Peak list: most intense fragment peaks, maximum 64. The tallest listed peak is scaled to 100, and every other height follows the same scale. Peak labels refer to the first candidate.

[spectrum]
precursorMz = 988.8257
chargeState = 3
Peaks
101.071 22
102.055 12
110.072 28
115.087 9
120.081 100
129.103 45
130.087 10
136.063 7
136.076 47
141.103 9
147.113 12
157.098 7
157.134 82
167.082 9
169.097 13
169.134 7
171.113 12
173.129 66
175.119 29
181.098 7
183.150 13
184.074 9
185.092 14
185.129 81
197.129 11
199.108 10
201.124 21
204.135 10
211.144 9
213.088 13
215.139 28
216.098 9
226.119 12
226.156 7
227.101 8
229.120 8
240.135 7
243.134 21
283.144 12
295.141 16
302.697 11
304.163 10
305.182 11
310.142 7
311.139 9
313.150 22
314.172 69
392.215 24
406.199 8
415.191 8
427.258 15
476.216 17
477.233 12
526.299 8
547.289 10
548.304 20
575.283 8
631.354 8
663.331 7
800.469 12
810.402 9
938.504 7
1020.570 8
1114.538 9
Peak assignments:
ion	m/z
y1	147.113
y2	204.135
y3	305.182
y4	392.215
y6	548.304
y7	663.331
y8	810.402
y9	938.504
y20²⁺	1114.538
b2	185.129
b3	314.172
b4	427.258
y1-H2O	129.103
y1-NH3	130.087
a2	157.134
internal-GV	157.098
internal-PS-H2O	167.082
internal-PS	185.092
internal-VE-CO	201.124
internal-IE-CO	215.139
internal-SQ	216.098
internal-VE	229.120
internal-IE	243.134
internal-YF-CO	283.144
internal-PSQ-H2O	295.141
internal-YF	311.139
internal-PSQ	313.150
internal-EIY	406.199
internal-PSQY	476.216
internal-PSQYV	575.283
immonium Q	101.071
immonium E	102.055
immonium F	120.081
immonium Y	136.076
Best candidate: AIEIYFPSQYVEQSELEKFDGVSTGK
Chance of being right: 90%
Modifications: none; Explained intensity: 68%; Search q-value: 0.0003; From protein: Hydroxymethylglutaryl-CoA synthase (NCU03922, Q1K5Z3)

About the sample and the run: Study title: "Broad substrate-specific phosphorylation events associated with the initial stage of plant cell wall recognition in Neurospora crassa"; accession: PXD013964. Sample organism: Neurospora crassa. Experimental condition: strain: FGSC 2489; genotype: wild type; medium: Vogel's salts, pre-grown on 2% sucrose; treatment: glucomannodextrins; dose: 2 mM; time: 2 minute; extract: IMAC phosphopeptide enrichment. Proteins were cut into peptides with trypsin. What were the spectra measured on? Q Exactive.